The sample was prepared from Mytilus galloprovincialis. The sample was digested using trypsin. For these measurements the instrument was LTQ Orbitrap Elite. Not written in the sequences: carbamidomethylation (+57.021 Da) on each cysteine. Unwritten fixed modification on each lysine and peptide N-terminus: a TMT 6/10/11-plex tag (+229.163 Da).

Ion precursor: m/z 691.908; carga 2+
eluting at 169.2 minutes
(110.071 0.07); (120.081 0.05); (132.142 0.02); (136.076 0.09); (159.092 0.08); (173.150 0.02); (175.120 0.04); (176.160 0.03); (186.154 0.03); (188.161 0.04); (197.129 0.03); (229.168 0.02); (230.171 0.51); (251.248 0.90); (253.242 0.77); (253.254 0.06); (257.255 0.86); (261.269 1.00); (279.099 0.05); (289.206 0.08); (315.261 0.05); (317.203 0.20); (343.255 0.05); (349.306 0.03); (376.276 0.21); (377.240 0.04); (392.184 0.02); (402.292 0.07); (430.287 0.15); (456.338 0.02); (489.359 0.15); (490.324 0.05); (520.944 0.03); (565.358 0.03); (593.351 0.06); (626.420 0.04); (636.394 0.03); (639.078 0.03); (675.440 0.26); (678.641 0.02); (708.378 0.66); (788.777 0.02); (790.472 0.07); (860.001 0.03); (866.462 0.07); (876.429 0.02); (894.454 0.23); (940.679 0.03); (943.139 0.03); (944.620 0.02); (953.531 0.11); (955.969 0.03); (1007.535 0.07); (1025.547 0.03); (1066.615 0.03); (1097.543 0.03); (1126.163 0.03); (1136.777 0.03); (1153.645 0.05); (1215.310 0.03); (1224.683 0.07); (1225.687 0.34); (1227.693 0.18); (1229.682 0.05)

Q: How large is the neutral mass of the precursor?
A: Taking the proton mass 1.00728 off the m/z and then multiplying by 2 gives 1381.801 Da.

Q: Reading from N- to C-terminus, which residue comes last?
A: Residue: lysine (K).

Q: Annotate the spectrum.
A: y1 (376.276) | y2 (489.359) | y3 (675.440) | y4 (790.472) | y5 (953.531) | y6 (1066.615) | b1 (317.203) | b2 (430.287) | b3 (593.351) | b4 (708.378) | b5 (894.454) | b6 (1007.535) | a1 (289.206) | a2 (402.292) | a3 (565.358) | a5 (866.462) | internal LYD (392.184) | imm(Y) (136.076) | imm(W) (159.092) | whole tag (230.171)

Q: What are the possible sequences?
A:
- SLYDWLK [confident, 99%]

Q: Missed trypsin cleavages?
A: None were missed.